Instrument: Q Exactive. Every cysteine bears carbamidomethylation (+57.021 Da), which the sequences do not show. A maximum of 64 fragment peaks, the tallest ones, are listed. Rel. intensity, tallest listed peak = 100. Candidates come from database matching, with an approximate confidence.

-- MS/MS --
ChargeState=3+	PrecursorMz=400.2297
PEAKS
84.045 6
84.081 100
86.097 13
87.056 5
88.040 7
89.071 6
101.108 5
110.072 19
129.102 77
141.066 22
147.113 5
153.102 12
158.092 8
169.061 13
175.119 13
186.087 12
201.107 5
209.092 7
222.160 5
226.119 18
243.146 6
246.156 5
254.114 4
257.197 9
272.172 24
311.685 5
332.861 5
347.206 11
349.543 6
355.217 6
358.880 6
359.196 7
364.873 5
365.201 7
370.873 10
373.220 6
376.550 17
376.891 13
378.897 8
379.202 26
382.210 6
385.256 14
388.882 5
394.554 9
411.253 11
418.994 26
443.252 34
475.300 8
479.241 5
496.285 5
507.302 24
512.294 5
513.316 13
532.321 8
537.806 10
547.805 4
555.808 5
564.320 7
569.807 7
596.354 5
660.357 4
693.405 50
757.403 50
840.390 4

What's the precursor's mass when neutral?
Taking the proton mass 1.00728 off the m/z and then multiplying by 3 gives 1197.667 Da.

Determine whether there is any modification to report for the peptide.
Yes, the peptide bears oxidation on M6.

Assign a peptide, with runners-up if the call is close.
{"ANKKPM[Oxidation]QLPR": 0.99}

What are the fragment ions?
y1+ at 175.119 | y2+ at 272.172 | y3+ at 385.256 | y4+ at 513.316 | y6+ at 757.403 | y6++ at 379.202 | y7++ at 443.252 | y8++ at 507.302 | y9++ at 564.320 | y9+++ at 376.550 | b2+ at 186.087 | y4-NH3+ at 496.285 | y5-CH4SO+ at 596.354 | y6-CH4SO+ at 693.405 | y6-CH4SO++ at 347.206 | y7-CH4SO++ at 411.253 | y8-CH4SO++ at 475.300 | y9-CH4SO++ at 532.321 | y9-NH3++ at 555.808 | b2-NH3+ at 169.061 | a2+ at 158.092 | parent-CH4SO+++ at 378.897 | parent-NH3+++ at 394.554 | Q-NH3 immonium at 84.045 | K-NH3 immonium at 84.081 | L/I immonium at 86.097 | N immonium at 87.056 | K immonium at 101.108 | y9+++ isotope at 376.891